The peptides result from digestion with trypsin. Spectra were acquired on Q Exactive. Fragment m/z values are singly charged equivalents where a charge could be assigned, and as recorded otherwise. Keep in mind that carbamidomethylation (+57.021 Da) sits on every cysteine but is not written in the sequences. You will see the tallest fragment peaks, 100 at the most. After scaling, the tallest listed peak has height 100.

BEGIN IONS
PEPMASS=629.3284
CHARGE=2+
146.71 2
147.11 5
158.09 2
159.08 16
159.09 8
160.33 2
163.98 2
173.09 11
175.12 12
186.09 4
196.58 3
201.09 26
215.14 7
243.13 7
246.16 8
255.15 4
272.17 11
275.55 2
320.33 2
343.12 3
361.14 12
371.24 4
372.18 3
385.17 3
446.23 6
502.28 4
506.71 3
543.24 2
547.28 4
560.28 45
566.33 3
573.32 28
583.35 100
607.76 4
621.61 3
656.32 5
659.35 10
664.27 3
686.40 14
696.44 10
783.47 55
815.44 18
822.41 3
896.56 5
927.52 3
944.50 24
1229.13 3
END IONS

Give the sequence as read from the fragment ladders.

The uncharged mass of the precursor at m/z 629.3284 (2+) is 1256.642 Da.

Starting from water plus a proton (19.018), the y series reads from the C-terminus:
y1 175.12: +156.10 = R
y2 272.17: +97.05 = P
y3 371.24: +99.07 = V
y4 502.28: +131.04 = M
y5 573.32: +71.04 = A
y6 686.40: +113.08 = L/I
y7 815.44: +129.04 = E
y8 944.50: +129.06 = E
Delta mass, final y ion to intact peptide (MH+): 313.15 = residues not identified by this step

Putting the steps together: <gap 313.15>EELAMVPR. This is not a full sequence. L is written for L/I.

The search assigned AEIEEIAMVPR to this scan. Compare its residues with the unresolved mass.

Gap 313.15 -> AEI (313.164)
Whole peptide: calculated 1256.643 Da, measured 1256.642.

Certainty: 99%
Fragment ions: 158.09 [y(1)-NH3]; 173.09 [a(2)]; 175.12 [y(1)]; 201.09 [b(2)]; 255.15 [y(2)-NH3]; 272.17 [y(2)]; 371.24 [y(3)]; 372.18 [EIE internal]; 502.28 [y(4)]; 573.32 [y(5)]; 686.40 [y(6)]; 815.44 [y(7)]; 944.50 [y(8)]